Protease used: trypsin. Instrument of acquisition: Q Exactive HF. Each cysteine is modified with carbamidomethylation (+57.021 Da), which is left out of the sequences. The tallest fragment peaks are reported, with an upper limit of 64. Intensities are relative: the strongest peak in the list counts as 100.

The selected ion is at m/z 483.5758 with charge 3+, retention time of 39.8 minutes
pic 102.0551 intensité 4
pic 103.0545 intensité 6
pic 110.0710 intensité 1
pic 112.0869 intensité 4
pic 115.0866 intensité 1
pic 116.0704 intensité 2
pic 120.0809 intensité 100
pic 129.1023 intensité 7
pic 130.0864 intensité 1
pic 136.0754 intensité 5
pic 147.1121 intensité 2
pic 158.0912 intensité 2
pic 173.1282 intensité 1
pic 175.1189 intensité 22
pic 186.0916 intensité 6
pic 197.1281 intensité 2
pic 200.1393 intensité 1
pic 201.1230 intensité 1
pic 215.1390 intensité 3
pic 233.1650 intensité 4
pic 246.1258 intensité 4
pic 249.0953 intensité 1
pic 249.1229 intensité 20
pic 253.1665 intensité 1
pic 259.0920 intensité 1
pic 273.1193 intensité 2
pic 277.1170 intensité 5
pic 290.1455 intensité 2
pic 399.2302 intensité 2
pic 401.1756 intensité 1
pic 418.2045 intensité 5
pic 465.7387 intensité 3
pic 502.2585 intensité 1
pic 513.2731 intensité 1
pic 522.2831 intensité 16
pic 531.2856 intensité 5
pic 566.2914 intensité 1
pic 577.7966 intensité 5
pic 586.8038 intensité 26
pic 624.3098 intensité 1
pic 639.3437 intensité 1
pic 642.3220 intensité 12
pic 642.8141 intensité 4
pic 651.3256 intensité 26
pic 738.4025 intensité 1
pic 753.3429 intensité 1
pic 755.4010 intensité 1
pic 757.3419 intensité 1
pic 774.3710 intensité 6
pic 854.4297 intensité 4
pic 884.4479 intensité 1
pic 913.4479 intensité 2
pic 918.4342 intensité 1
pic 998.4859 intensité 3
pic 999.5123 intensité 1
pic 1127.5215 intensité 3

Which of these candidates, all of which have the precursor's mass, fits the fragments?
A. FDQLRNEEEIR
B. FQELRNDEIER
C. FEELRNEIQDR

Answer: C
Matched b and y ion counts: 2 for A, 2 for B and 11 for C.

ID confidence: 99%
Labelled peaks:
102.0551	Imm-E
112.0869	Imm-R-NH3
120.0809	Imm-F
158.0912	y1-NH3
175.1189	y1
249.1229	a2
259.0920	internal-EE
273.1193	y2-NH3
277.1170	b2
290.1455	y2
401.1756	y3-NH3
418.2045	y3
465.7387	y7++
513.2731	y4-H2O
522.2831	y8++
531.2856	y4
577.7966	y9-H2O++
586.8038	y9++
642.3220	y5-H2O
642.8141	y10-NH3++
651.3256	y10++
757.3419	y6-NH3
774.3710	y6
913.4479	y7-NH3
918.4342	b7